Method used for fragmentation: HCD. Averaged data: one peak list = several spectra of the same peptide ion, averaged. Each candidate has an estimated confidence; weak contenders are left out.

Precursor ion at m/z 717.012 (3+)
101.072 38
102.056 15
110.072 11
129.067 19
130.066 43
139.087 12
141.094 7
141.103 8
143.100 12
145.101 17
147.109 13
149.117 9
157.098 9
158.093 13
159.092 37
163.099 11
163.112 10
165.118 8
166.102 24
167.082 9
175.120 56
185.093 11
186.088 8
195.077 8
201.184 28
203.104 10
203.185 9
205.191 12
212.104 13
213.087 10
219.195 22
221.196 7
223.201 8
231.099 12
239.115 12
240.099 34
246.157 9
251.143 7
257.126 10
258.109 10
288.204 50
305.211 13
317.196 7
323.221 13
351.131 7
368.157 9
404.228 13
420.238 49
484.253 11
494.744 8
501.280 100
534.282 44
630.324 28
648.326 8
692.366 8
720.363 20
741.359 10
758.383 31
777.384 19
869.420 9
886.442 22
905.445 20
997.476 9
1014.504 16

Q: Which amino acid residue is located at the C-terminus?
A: Arginine (R).

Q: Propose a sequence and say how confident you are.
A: (itraq8)-N(deam)NWGQTEQQQEPSAAR (confidence 95%); alternatively (itraq8)-NN(deam)WGQTEQQQEPSAAR (confidence 5%)

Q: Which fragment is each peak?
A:
101.07 → immonium Q
102.06 → immonium E
157.10 → int(PS-CO)
158.09 → y1-NH3
159.09 → immonium W
167.08 → int(PS-H2O)
175.12 → y1
185.09 → int(PS)
186.09 → int(GQ)
203.10 → int(TE-CO)
213.09 → int(TE-H2O)
231.10 → int(TE)
240.10 → int(EQ-H2O)
246.16 → y2
251.14 → y5++
257.13 → int(QQ)
258.11 → int(EQ)
305.21 → whole tag
317.20 → y3
404.23 → y4
420.24 → b1
484.25 → y5-NH3
501.28 → y5
534.28 → b2
630.32 → y6
692.37 → a3
720.36 → b3
741.36 → y7-NH3
758.38 → y7
777.38 → b4
869.42 → y8-NH3
886.44 → y8
905.45 → b5
997.48 → y9-NH3
1014.50 → y9

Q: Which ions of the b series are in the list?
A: b1, b2, b3, b4 and b5.

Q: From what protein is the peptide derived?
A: ATP-dependent protease ATPase subunit HslU (hslU, P0A6H5), residues 141 to 156.

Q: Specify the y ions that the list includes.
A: y1, y2, y3, y4, y5, y6, y7, y8 and y9.

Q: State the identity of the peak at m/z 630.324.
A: m/z 630.324 is due to y6, that is, the last 6 residues (EPSAAR), charge 1+.